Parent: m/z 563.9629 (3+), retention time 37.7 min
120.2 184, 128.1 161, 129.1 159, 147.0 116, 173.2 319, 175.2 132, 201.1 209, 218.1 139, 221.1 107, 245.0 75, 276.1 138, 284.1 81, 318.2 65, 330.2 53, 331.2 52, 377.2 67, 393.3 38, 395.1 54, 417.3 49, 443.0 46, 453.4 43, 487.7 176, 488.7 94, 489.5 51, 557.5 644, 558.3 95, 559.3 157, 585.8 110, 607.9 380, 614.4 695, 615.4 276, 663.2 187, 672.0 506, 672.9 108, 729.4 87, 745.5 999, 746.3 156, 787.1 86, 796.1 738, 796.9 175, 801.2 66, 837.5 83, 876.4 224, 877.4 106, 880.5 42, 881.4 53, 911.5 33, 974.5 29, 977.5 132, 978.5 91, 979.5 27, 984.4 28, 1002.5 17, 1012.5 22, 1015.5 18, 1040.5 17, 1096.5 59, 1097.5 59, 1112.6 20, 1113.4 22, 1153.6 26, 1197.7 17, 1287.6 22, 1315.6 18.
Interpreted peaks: 175.2 y1, 614.4 y5, 729.4 y6, 1113.4 y9, 557.5 y9^2, 607.9 y10^2, 672.0 y11^2, 745.5 y12^2, 796.1 y13^2, 201.1 b2, 1096.5 y9-17, 787.1 y13-18^2, 330.2 b3-18, 559.3 b5-18, 173.2 a2, 120.2 Imm-F, 615.4 y5 iso1
Proposed peptide: VTFQTPMRDPQTLR
P(correct): 0.99
Other possibilities: nothing close
Theoretical neutral mass: 1688.8668 Da; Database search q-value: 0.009

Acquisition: Sampled organism(s): Xenopus laevis. The sample: material: egg extract; extract: biotinylated H3.3 N-terminal tail peptide pull-down, streptavidin beads. Peptides were produced with trypsin as the protease. MS2 spectra: HCD, acquired on Orbitrap Fusion. Fragments were measured at unit resolution, so match them within 0.5 m/z.